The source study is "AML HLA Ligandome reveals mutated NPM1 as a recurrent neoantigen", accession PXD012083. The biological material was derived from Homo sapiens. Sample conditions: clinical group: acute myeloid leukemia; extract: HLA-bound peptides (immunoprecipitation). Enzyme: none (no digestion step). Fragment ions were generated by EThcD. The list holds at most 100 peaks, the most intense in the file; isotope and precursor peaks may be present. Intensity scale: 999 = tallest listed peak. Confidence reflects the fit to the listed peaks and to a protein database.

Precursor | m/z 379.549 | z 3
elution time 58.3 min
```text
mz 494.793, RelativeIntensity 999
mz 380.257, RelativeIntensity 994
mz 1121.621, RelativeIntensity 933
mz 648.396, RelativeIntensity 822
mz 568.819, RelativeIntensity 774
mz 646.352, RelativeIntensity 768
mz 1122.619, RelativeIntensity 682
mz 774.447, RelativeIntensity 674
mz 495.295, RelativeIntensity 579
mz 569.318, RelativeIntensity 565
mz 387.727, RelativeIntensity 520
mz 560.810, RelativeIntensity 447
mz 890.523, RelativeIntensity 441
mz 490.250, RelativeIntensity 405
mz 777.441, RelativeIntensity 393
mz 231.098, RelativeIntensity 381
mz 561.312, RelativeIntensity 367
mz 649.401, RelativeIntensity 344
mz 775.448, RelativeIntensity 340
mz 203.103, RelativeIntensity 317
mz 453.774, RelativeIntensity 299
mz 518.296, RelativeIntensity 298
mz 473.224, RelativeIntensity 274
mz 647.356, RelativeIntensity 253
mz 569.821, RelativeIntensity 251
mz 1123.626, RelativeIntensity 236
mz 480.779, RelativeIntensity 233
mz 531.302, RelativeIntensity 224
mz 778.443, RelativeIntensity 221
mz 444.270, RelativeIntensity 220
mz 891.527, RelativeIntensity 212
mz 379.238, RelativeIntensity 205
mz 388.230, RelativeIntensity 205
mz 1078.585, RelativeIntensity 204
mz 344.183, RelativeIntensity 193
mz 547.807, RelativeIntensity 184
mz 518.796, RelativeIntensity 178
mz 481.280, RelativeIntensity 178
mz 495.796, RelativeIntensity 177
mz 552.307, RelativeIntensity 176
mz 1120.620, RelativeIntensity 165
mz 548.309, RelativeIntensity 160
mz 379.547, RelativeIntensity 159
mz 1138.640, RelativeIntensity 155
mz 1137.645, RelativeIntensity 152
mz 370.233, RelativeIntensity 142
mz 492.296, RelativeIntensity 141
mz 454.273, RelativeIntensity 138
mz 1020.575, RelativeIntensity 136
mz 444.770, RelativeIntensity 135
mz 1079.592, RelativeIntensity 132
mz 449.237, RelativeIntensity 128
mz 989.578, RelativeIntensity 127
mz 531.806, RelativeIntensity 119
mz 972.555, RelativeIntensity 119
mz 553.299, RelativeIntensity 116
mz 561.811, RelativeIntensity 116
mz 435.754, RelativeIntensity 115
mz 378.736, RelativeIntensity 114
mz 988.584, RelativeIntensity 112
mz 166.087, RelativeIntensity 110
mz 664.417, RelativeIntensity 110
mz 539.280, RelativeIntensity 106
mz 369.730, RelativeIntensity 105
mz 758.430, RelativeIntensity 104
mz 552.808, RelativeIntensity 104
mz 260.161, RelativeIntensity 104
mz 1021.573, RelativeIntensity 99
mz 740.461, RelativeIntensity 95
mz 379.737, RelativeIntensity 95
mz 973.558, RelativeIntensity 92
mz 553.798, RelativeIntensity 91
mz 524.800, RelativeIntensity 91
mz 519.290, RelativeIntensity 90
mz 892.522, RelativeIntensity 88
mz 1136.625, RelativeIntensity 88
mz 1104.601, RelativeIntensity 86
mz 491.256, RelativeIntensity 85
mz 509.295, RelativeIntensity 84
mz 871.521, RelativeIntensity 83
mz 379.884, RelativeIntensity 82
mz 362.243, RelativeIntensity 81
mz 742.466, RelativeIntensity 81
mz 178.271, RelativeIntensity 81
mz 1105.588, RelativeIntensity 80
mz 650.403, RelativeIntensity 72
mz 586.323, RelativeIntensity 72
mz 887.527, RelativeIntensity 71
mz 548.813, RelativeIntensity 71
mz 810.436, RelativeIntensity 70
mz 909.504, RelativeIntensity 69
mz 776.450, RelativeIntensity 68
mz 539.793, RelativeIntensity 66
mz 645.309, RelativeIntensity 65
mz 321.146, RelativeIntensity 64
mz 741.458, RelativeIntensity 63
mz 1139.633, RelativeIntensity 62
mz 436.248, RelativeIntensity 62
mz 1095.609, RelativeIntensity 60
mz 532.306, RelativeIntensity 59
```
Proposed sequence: TELERKLTF
P(correct): 0.99
PTMs: none; Molecular formula: C51H85N13O16; Theoretical neutral mass: 1135.6237 Da; Cleavages seen: 8 of 8; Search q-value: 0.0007; Protein match: Cell cycle progression protein 1 (CCPG1, Q9ULG6); Protein's organism: Homo sapiens
Annotation: {"166.087": "y1+", "203.103": "a2+", "231.098": "b2+", "344.183": "b3+", "379.547": "parent+++", "379.884": "parent+++ 13C", "387.727": "c6++", "388.230": "c6++ 13C", "435.754": "b7++", "444.270": "c7++", "444.770": "c7++ 13C", "453.774": "y7++", "454.273": "y7++ 13C", "473.224": "b4+", "490.250": "c4+", "491.256": "c4+ 13C", "492.296": "z4+", "494.793": "c8++", "495.295": "c8++ 13C", "495.796": "c8++ 13C2", "509.295": "y8-H2O++", "518.296": "y8++", "518.796": "y8++ 13C", "568.819": "parent++", "569.318": "parent++ 13C", "569.821": "parent++ 13C2", "646.352": "c5+", "647.356": "c5+ 13C", "648.396": "z5+", "649.401": "z5+H+", "650.403": "z5+H+ 13C", "664.417": "y5+", "774.447": "c6+", "775.448": "c6+ 13C", "776.450": "c6+ 13C2", "777.441": "z6+", "778.443": "z6+H+", "887.527": "c7+", "890.523": "z7+", "891.527": "z7+H+", "988.584": "c8+", "1020.575": "z8+H+", "1021.573": "z8+H+ 13C", "1136.625": "parent+"}